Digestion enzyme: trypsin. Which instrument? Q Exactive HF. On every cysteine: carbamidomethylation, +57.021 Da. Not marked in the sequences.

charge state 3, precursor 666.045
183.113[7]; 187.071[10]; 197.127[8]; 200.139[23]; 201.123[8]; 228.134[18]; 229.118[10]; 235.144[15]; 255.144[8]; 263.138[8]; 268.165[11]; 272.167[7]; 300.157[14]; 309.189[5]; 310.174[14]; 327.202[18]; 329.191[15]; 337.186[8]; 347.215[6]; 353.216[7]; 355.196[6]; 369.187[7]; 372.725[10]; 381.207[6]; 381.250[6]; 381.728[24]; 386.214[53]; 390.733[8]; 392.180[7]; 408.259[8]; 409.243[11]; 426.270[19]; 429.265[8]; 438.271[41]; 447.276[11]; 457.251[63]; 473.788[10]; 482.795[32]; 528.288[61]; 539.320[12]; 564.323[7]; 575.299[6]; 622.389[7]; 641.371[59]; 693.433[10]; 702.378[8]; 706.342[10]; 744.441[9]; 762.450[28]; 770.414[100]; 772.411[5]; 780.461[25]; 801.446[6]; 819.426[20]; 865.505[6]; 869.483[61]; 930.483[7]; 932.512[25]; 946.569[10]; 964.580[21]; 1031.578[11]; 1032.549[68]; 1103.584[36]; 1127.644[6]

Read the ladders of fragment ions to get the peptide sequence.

The precursor's neutral mass is 1995.113 Da, given m/z 666.045 and charge 3+.

The y-ion series, read from the C-terminus, with a start of 19.018 (water plus a proton):
y 329.191: +310.173 = an unread stretch
y 386.214: +57.023 = G
y 457.251: +71.037 = A
y 528.288: +71.037 = A
y 641.371: +113.083 = L/I
y 770.414: +129.043 = E
y 869.483: +99.069 = V
y 1032.549: +163.066 = Y
y 1103.584: +71.035 = A
End of the y ladder to MH+: 892.54 = an unread stretch

The b series is read from the N-terminus and starts from a proton (1.007):
b2 228.134: +227.127 = a gap that may be A + R, or L/I + N, or Q + V (this step gives no order)
b3 327.202: +99.068 = V
b4 426.270: +99.068 = V
b6 622.389: +196.119 = a gap that may be P + V (this step gives no order)
b7 693.433: +71.044 = A
b8 780.461: +87.028 = S
b10 964.580: +184.119 = a gap that may be A + L/I (this step gives no order)
b11 1127.644: +163.064 = Y

From b 780.461, y 1103.584 and the neutral mass: 113.08 = L/I

Reading, N- to C-terminus: <227.127>VV<196.119>ASLAYVELAAG<310.173> (unresolved stretches are given as masses). Leu and Ile weigh the same, so both are written L.

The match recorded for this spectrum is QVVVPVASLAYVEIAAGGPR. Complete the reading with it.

The gap of 227.127 is QV, calculated 227.127.
The gap of 196.119 is PV, calculated 196.121.
The gap of 310.173 is GPR, calculated 310.175.
Whole peptide: calculated 1995.115 Da, measured 1995.113.

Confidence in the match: 0.99
Fragment matches: int(SL-H2O) 183.113; int(VP) 197.127; a2 200.139; int(SL) 201.123; b2 228.134; int(VE) 229.118; int(YV-CO) 235.144; y2-NH3 255.144; int(YV) 263.138; int(PVA) 268.165; b3-H2O 309.189; b3-NH3 310.174; b3 327.202; y3 329.191; int(PVAS) 355.196; y4-NH3 369.187; y4 386.214; int(YVE) 392.180; b4-H2O 408.259; b4-NH3 409.243; b4 426.270; y5 457.251; y6 528.288; int(PVASLA) 539.320; b6 622.389; y7 641.371; b7 693.433; b8-H2O 762.450; y8 770.414; b8 780.461; y9 869.483; b10-H2O 946.569; b10 964.580; y10 1032.549; y11 1103.584; b11 1127.644